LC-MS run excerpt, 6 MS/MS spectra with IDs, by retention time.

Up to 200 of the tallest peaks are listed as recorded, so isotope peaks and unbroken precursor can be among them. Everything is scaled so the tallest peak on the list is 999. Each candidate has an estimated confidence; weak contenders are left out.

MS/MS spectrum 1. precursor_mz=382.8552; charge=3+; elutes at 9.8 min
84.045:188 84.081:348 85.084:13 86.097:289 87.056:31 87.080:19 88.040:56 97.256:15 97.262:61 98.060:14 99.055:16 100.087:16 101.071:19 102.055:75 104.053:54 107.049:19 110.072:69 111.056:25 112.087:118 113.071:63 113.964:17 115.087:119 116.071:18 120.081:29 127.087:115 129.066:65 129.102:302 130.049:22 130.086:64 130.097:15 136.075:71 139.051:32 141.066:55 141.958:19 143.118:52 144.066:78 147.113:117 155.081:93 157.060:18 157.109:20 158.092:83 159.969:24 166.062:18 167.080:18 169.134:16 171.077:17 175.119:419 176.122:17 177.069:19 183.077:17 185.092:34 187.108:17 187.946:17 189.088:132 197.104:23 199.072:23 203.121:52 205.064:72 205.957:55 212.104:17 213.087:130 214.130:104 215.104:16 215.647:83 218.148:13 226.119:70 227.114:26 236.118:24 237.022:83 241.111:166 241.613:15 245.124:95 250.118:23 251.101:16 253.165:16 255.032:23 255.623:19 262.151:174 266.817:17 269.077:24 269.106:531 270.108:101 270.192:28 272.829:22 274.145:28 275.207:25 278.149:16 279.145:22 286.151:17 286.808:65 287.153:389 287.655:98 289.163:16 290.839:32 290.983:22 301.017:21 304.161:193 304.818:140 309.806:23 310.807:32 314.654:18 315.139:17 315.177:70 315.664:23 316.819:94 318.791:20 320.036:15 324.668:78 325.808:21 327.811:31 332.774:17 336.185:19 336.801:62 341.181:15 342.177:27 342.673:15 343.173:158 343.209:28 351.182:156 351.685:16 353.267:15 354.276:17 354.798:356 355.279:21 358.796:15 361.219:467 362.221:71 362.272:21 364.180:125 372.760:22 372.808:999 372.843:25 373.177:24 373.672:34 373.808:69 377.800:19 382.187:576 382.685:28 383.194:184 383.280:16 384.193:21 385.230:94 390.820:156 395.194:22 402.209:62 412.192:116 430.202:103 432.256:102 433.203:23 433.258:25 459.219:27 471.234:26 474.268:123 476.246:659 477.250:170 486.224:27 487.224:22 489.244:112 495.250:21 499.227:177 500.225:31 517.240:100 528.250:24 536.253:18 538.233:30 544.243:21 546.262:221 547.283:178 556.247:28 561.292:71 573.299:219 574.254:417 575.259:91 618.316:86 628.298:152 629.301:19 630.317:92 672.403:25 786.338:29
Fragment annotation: y1 at 175.119, y2 at 262.151, y3 at 361.219, y4 at 476.246, y5 at 573.299, y5(2+) at 287.153, y6 at 630.317, y6(2+) at 315.664, b2 at 214.130, b3 at 343.173, b4 at 430.202, b5 at 517.240, b6 at 574.254, b8 at 786.338, y1-H2O at 157.109, y1-NH3 at 158.092, y2-NH3 at 245.124, y3-H2O at 343.209, y4-NH3 at 459.219, y5-H2O(2+) at 278.149, b2-NH3 at 197.104, b2-NH3(2+) at 99.055, b4-H2O at 412.192, b5-H2O at 499.227, b5-H2O(2+) at 250.118, b6-H2O at 556.247, a3 at 315.177, a4 at 402.209, a5 at 489.244, a6 at 546.262, GPD internal at 270.108, imm(E-H2O) at 84.045, imm(D) at 88.040, imm(E) at 102.055, imm(R-NH3) at 112.087, y1 M+1 at 176.122, y5(2+) M+1 at 287.655, y3 M+1 at 362.221, y4 M+1 at 477.250, b6 M+1 at 575.259
Best match: RGESSGPDVSR [99%]
PTMs: none
Monoisotopic mass: 1145.5425 Da
Share of listed intensity explained: 37%
Backbone bonds with an ion: 9 of 10
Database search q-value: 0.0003

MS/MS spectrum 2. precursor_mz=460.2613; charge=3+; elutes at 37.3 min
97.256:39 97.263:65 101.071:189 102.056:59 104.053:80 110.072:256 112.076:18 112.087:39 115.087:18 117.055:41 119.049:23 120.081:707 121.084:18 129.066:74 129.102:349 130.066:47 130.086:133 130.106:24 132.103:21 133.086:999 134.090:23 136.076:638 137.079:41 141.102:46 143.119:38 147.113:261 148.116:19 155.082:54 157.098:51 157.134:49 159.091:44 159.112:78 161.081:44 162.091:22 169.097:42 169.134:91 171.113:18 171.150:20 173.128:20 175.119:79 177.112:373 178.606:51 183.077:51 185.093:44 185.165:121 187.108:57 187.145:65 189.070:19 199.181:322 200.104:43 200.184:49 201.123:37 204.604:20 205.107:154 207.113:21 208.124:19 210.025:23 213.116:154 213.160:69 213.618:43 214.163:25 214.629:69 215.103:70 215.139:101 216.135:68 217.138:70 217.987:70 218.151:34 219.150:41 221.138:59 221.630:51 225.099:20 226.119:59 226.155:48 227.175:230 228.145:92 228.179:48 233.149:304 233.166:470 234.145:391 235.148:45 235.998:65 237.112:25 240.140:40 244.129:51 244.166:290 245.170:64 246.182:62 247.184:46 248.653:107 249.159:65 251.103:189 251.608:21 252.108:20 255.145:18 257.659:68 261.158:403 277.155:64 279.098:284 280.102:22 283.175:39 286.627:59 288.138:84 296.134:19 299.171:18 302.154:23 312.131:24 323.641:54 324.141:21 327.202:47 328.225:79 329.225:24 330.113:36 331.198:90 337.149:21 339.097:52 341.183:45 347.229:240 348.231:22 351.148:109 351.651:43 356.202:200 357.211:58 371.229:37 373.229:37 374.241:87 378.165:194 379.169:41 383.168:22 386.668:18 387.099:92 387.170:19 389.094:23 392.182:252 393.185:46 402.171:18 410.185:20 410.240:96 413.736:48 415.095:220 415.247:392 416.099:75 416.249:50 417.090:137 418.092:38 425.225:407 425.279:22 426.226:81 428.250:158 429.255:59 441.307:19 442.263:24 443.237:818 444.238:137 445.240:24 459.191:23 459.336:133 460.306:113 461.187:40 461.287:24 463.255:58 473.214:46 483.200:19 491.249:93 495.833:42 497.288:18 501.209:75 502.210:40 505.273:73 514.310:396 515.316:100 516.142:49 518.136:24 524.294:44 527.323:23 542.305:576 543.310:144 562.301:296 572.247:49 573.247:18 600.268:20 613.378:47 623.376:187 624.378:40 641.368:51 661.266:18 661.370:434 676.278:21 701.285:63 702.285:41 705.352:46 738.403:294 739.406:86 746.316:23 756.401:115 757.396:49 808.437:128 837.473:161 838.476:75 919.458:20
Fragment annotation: y1 at 147.113, y2 at 234.145, y3 at 347.229, y5 at 623.376, y6 at 738.403, y7 at 837.473, b2 at 228.145, b3 at 356.202, b3(2+) at 178.606, b4 at 443.237, b5 at 542.305, b6 at 641.368, b7 at 756.401, b8 at 919.458, y1-H2O at 129.102, y1-NH3 at 130.086, y2-H2O at 216.135, b4-H2O at 425.225, b4-H2O(2+) at 213.116, b5-H2O at 524.294, a5 at 514.310, a6 at 613.378, VDY internal at 378.165, DYL internal at 392.182, VDYL internal at 491.249, imm(Q) at 101.071, imm(R-NH3) at 112.087, imm(Y) at 136.076, y1-H2O M+1 at 130.106, imm(Y) M+1 at 137.079, y1 M+1 at 148.116, b4-H2O(2+) M+1 at 213.618, y2 M+1 at 235.148, y3 M+1 at 348.231, VDY internal M+1 at 379.169, DYL internal M+1 at 393.185, b4-H2O M+1 at 426.226, b4 M+1 at 444.238, b4 M+2 at 445.240, a5 M+1 at 515.316, b5 M+1 at 543.310, y5 M+1 at 624.378, y6 M+1 at 739.406, y7 M+1 at 838.476
Best match: RAQSVVDYLISK [99%]
PTMs: none
Monoisotopic mass: 1377.7616 Da
Share of listed intensity explained: 36%
Backbone bonds with an ion: 10 of 11
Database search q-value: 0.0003

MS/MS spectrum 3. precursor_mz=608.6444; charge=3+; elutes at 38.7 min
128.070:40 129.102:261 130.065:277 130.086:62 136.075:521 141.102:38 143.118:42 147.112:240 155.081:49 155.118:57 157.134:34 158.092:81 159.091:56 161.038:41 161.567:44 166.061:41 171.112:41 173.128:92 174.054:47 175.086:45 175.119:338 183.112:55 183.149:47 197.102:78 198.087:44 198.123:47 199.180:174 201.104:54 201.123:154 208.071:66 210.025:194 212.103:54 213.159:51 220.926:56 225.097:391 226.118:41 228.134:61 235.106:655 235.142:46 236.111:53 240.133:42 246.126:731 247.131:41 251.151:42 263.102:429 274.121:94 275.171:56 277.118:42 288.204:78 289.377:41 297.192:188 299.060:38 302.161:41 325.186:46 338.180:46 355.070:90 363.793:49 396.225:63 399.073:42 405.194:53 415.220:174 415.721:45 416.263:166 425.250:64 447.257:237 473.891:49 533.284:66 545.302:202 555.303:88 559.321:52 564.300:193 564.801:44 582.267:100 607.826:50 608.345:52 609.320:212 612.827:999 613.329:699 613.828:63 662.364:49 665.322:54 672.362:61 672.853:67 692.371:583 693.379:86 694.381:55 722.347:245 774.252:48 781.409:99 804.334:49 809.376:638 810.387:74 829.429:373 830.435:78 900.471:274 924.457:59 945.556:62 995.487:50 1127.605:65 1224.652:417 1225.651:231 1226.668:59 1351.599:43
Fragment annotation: y1 at 175.119, y2 at 288.204, y3 at 416.263, y4 at 545.302, y5 at 692.371, y6 at 829.429, y6(2+) at 415.220, y7 at 900.471, y10 at 1127.605, y10(2+) at 564.300, y11 at 1224.652, y11(2+) at 612.827, y14(2+) at 781.409, b2 at 263.102, b9 at 924.457, b10 at 995.487, y1-NH3 at 158.092, y5-NH3(2+) at 338.180, y10-H2O(2+) at 555.303, y12-NH3(2+) at 672.853, b5-H2O at 582.267, a2 at 235.106, GI-CO internal at 143.118, PG internal at 155.081, GI internal at 171.112, LS-CO internal at 173.128, LS-H2O internal at 183.112, SH-CO internal at 197.102, LS internal at 201.123, PGG internal at 212.103, SH internal at 225.097, GGI internal at 228.134, FE internal at 277.118, PGGI internal at 325.186, PGGIA internal at 396.225, PGGIAH internal at 533.284, a2 M+1 at 236.111, y6(2+) M+1 at 415.721, y10(2+) M+1 at 564.801, y11(2+) M+1 at 613.329, y11(2+) M+2 at 613.828, y5 M+1 at 693.379, y5 M+2 at 694.381, y6 M+1 at 830.435, y11 M+1 at 1225.651
Best match: DFLSHPGGIAHFEQLR [99%]
PTMs: none
Monoisotopic mass: 1822.9115 Da
Share of listed intensity explained: 56%
Backbone bonds with an ion: 10 of 15
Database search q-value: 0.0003

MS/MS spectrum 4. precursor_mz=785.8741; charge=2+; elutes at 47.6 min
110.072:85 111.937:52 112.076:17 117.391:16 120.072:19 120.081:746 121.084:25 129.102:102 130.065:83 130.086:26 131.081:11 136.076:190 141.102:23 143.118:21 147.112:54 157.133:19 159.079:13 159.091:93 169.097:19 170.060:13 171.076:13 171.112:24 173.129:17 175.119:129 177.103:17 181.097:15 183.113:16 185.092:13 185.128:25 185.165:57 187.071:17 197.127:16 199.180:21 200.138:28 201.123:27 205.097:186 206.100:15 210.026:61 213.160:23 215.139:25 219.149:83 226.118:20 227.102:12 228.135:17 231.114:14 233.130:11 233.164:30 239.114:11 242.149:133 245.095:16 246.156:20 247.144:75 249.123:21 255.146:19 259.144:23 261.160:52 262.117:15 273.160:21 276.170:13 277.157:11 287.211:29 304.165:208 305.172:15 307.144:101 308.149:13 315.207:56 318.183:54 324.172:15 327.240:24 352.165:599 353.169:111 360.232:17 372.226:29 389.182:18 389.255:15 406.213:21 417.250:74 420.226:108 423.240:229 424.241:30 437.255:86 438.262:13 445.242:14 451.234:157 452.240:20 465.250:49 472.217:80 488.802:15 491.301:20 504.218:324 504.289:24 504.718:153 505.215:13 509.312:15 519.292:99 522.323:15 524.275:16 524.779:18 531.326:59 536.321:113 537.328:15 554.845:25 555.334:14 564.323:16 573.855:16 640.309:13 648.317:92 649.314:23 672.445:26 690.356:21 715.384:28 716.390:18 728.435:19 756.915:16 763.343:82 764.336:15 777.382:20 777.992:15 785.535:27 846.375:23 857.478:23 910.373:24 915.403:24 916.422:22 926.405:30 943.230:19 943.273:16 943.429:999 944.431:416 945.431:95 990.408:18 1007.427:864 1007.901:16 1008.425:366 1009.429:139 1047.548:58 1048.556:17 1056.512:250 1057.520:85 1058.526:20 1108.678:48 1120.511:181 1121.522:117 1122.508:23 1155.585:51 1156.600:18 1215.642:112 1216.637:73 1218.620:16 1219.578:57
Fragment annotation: y1 at 175.119, y2 at 246.156, y5 at 648.317, y6 at 763.343, y7 at 910.373, y8 at 1007.427, y8(2+) at 504.218, y9 at 1120.511, y10 at 1219.578, b2 at 205.097, b3 at 352.165, b4 at 451.234, b5 at 564.323, y7-CH4SO at 846.375, y8-CH4SO at 943.429, y8-NH3 at 990.408, y8-CH4SO(2+) at 472.217, y9-CH4SO at 1056.512, y10-CH4SO at 1155.585, a2 at 177.103, a3 at 324.172, a4 at 423.240, a5 at 536.321, LA-CO internal at 157.133, LA internal at 185.128, VL-CO internal at 185.165, VL internal at 213.160, FV-CO internal at 219.149, PM[+15.9949] internal at 245.095, FV internal at 247.144, GFV internal at 304.165, GFVL internal at 417.250, imm(F) at 120.081, imm(F) M+1 at 121.084, b2 M+1 at 206.100, GFV internal M+1 at 305.172, b3 M+1 at 353.169, a4 M+1 at 424.241, b4 M+1 at 452.240, y8(2+) M+1 at 504.718, y8(2+) M+2 at 505.215, a5 M+1 at 537.328, y8-CH4SO M+1 at 944.431, y8-CH4SO M+2 at 945.431, y8 M+1 at 1008.425, y8 M+2 at 1009.429, y9-CH4SO M+1 at 1057.520, y9-CH4SO M+2 at 1058.526, y9 M+1 at 1121.522
Best match: FGFVLPM[+15.9949]DEC[+57.0215]LAR [99%]
PTMs: oxidation on M7 and carbamidomethylation on C10
Monoisotopic mass: 1569.7320 Da
Share of listed intensity explained: 69%
Backbone bonds with an ion: 9 of 12
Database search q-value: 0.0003

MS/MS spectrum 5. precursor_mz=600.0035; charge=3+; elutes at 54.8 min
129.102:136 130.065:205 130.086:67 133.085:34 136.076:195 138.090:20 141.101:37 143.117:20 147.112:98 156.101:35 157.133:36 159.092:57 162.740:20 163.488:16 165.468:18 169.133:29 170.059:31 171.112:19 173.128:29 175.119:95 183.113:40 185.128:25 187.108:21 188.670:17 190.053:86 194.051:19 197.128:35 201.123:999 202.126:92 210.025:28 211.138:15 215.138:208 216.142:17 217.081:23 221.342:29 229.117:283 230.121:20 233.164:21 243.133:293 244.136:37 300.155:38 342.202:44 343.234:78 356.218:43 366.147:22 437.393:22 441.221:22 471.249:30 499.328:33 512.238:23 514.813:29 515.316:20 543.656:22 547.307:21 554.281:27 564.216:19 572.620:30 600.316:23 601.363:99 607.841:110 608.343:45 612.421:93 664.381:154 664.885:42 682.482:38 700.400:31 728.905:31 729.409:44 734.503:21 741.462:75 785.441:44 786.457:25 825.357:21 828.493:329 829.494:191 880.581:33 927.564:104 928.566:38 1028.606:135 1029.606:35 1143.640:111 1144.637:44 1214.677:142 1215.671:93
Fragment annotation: y1 at 147.112, y3 at 343.234, y4 at 499.328, y5 at 612.421, y6 at 741.462, y7 at 828.493, y8 at 927.564, y9 at 1028.606, y9(2+) at 514.813, y10 at 1143.640, y11 at 1214.677, y11(2+) at 607.841, y12(2+) at 664.381, y13(2+) at 728.905, y14(2+) at 785.441, b2 at 229.117, b3 at 342.202, b4 at 471.249, y1-H2O at 129.102, y1-NH3 at 130.086, a2 at 201.123, LA-CO internal at 157.133, PV-CO internal at 169.133, LA internal at 185.128, VS internal at 187.108, PV internal at 197.128, LE-CO internal at 215.138, DT internal at 217.081, LE internal at 243.133, LAD internal at 300.155, ILE internal at 356.218, a2 M+1 at 202.126, LE-CO internal M+1 at 216.142, b2 M+1 at 230.121, LE internal M+1 at 244.136, y9(2+) M+1 at 515.316, y11(2+) M+1 at 608.343, y12(2+) M+1 at 664.885, y13(2+) M+1 at 729.409, y7 M+1 at 829.494, y8 M+1 at 928.566, y9 M+1 at 1029.606, y10 M+1 at 1144.637, y11 M+1 at 1215.671
Best match: DILELADTVSELRPVK [99%]
PTMs: none
Monoisotopic mass: 1796.9884 Da
Share of listed intensity explained: 74%
Backbone bonds with an ion: 13 of 15
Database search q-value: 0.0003

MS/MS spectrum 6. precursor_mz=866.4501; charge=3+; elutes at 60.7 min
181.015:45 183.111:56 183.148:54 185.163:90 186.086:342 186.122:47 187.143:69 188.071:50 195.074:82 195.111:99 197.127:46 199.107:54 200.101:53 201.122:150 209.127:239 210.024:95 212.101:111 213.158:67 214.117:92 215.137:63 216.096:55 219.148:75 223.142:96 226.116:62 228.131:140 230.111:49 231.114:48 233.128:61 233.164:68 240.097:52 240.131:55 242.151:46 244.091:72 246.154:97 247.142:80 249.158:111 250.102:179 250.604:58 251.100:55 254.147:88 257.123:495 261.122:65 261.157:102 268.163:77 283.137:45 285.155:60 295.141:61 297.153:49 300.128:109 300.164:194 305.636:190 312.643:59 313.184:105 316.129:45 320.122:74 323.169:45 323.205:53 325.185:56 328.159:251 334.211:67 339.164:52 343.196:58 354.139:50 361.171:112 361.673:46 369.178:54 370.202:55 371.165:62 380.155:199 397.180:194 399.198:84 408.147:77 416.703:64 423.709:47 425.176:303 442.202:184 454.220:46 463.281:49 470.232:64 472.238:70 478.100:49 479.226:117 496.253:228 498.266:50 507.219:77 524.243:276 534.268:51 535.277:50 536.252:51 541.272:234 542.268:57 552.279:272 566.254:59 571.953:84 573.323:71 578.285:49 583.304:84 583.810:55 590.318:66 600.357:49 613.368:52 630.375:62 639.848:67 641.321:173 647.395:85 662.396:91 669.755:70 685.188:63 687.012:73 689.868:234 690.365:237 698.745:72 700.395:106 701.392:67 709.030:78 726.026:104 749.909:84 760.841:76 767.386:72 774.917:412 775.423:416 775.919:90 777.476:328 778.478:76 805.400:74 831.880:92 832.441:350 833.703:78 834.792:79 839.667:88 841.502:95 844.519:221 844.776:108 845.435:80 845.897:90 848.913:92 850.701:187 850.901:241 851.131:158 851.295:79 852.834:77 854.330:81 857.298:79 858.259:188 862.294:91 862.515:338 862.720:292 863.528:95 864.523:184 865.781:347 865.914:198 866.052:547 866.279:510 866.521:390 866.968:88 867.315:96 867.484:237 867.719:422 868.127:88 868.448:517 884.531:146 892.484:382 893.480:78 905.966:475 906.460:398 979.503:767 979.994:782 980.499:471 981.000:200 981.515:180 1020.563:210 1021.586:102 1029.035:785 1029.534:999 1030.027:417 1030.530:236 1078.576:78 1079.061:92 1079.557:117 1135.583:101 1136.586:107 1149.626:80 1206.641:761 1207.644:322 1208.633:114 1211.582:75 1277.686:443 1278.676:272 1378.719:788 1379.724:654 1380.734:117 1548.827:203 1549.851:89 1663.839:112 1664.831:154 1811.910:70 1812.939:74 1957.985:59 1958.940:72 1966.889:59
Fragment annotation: y2 at 246.154, y8 at 892.484, y9 at 1020.563, y10 at 1149.626, y11 at 1206.641, y12 at 1277.686, y13 at 1378.719, y13(2+) at 689.868, y15 at 1548.827, y15(2+) at 774.917, y16 at 1663.839, y16(2+) at 832.441, y17(2+) at 905.966, y18 at 1957.985, y18(2+) at 979.503, y19(2+) at 1029.035, b6 at 541.272, y6-NH3 at 613.368, b6-NH3 at 524.243, TAG-H2O internal at 212.101, TAG internal at 230.111, NAN internal at 300.128, FDG internal at 320.122, GITA internal at 343.196, y13(2+) M+1 at 690.365, y15(2+) M+1 at 775.423, y15(2+) M+2 at 775.919, y8 M+1 at 893.480, y17(2+) M+1 at 906.460, y19(2+) M+1 at 1029.534, y19(2+) M+2 at 1030.027, y19(2+) M+3 at 1030.530, y11 M+1 at 1207.644, y13 M+1 at 1379.724, y13 M+2 at 1380.734, y16 M+1 at 1664.831
Best match: AGNANIVFFDGITAGEKDFSALIAR [99%]
PTMs: none
Monoisotopic mass: 2596.3286 Da
Share of listed intensity explained: 36%
Backbone bonds with an ion: 12 of 24
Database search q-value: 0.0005

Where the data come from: Enzyme used for proteolysis: trypsin. Fragmentation: HCD.